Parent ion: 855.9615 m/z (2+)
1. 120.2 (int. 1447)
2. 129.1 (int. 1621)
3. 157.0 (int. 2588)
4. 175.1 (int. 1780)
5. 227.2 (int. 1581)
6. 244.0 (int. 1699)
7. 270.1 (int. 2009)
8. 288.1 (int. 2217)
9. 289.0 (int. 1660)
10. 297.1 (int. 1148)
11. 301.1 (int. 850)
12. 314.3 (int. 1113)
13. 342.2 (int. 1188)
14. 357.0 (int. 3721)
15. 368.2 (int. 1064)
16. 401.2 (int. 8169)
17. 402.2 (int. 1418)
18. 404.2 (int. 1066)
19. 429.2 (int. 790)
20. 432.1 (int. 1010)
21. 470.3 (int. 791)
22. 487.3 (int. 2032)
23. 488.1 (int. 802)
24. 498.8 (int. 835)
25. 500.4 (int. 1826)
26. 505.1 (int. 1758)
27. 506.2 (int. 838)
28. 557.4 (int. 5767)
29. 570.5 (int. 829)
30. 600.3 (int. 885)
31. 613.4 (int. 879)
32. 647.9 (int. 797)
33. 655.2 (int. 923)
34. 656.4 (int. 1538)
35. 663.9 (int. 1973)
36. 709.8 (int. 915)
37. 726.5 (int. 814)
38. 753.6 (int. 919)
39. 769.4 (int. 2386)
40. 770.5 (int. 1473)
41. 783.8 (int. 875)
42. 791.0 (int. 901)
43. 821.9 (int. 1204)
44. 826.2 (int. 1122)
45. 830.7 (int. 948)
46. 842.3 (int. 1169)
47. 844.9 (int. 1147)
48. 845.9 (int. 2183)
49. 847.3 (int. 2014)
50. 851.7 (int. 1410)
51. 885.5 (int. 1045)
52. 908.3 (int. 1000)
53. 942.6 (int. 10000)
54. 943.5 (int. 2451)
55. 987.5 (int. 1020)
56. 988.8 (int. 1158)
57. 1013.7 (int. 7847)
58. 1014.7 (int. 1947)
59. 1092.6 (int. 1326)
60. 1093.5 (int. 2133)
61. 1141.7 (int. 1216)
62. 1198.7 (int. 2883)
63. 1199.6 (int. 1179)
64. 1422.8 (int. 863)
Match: [Carbamyl]-LLDQGQAGDNVGVLLR
Conf.: 0.75
Measured neutral mass: 1709.908 Da
Fragment assignments: 175.1 y1; 288.1 y2; 401.2 y3; 500.4 y4; 557.4 y5; 656.4 y6; 885.5 y8; 942.6 y9; 1013.7 y10; 1141.7 y11; 1198.7 y12; 663.9 y13++; 157.0 b1; 270.1 b2; 570.5 b5; 769.4 b7; 129.1 a1; 357.0 a3; 847.3 precursor-H2O++; 402.2 y3 13C; 943.5 y9 13C; 1014.7 y10 13C; 1199.6 y12 13C

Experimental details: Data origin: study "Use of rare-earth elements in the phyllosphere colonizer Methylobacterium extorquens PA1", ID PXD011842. Material from Methylorubrum extorquens PA1 was analysed. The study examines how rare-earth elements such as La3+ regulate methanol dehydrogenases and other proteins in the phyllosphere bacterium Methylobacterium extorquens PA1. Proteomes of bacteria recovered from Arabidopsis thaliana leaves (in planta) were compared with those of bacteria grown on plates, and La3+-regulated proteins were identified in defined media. Experimental condition: strain: PA1; material: bacterial cells; setting: in planta (Arabidopsis thaliana phyllosphere). Digestion was done with trypsin. Peptides were fragmented with HCD and the spectra were recorded on Orbitrap Fusion. Fragments were measured at unit resolution, so match them within 0.5 m/z.